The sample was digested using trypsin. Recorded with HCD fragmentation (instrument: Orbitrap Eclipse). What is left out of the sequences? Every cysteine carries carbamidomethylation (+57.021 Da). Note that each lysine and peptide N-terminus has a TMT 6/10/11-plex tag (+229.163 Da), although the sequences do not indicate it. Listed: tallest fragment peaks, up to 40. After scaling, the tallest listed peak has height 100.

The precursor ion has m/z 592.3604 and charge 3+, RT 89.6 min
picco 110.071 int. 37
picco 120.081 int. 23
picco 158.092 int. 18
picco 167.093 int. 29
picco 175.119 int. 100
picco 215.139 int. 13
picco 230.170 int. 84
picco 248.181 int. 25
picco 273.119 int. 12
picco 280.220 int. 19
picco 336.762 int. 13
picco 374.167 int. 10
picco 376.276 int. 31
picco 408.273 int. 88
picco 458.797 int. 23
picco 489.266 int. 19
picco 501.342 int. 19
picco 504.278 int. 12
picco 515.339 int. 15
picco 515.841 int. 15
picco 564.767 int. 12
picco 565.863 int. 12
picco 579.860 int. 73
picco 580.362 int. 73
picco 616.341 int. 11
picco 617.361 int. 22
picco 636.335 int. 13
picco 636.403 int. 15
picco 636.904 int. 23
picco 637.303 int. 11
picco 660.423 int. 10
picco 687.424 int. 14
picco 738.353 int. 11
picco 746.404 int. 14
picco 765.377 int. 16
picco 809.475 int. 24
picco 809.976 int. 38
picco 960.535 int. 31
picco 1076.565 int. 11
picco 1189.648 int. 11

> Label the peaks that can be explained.
175.12 [y1+ +R], 504.28 [y4+ +ITD], 617.36 [y5+ +I], 746.40 [y6+ +E], 960.54 [y8+ +TI], 408.27 [b3++ +KID], 458.80 [b4++ +T], 515.34 [b5++ +I], 579.86 [b6++ +E], 636.40 [b7++ +I], 158.09 [y1-NH3+], 273.12 [y2-NH3+], 374.17 [y3-NH3+], 215.14 [int. TI], 230.17 [whole tag], 515.84 [b5++ 13C], 580.36 [b6++ 13C], 636.90 [b7++ 13C]

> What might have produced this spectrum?
1. KIDTIEIITDR, probability 99%

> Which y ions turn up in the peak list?
y1, y4, y5, y6 and y8.